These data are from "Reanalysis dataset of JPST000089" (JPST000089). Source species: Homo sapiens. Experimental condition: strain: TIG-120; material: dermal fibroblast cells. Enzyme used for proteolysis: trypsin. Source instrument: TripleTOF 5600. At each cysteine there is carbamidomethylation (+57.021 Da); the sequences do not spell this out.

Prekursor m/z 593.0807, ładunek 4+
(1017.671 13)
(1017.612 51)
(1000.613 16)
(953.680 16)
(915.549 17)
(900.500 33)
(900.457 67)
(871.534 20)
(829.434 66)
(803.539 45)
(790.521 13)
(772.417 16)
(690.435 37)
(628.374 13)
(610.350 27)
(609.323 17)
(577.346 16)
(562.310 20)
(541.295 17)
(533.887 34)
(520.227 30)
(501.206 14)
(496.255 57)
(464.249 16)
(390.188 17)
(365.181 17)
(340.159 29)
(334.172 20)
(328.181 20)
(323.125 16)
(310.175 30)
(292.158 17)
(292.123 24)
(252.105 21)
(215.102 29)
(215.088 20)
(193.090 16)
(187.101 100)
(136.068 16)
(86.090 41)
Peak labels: 310.18 y(2) | 496.26 y(3) | 772.42 y(5) | 829.43 y(6) | 900.46 y(7) | 215.10 b(2) | 328.18 b(3) | 1017.61 b(9) | 340.16 internal PQN
Candidates:
* DVLLLVHNLPQNLAGYIWYK, probable
Chemical formula: C114H173N27O28
Calculated mass: 2368.2943 Da
Matched intensity: 33%
Observed mass: 2368.294 Da